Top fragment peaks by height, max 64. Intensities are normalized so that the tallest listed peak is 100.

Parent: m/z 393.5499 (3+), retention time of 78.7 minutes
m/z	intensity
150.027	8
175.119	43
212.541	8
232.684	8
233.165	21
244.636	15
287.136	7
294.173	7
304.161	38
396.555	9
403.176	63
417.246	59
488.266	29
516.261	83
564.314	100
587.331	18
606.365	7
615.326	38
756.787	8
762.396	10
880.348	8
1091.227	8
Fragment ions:
mz,ion
175.119,y1
304.161,y2
417.246,y3
564.314,y4
403.176,b3
516.261,b4
615.326,b5
762.396,b6
287.136,y2-NH3
488.266,a4
587.331,a5
Best match: MRDIVFIER - 99%
Modified residues: none
Molecular formula: C52H87N15O14S
Calculated mass: 1177.6278 Da
Precursor error: +0.1 ppm
Explained intensity: 82%
Bond coverage: 6 of 8
Protein match: Polyamine aminopropyltransferase 1 (speE1, O66473)
Protein's organism: Aquifex aeolicus
Observed mass: 1177.628 Da
Order taken from the database: M1-D3

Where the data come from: The sample analysed here came from Aquifex aeolicus. Sample details: strain: VF5; material: cells; medium: SME mineral medium with H2/CO2 and thiosulfate; time: late exponential phase; extract: soluble fraction. The proteins were cleaved with trypsin. For these measurements the instrument was Q Exactive and fragmentation was done by HCD.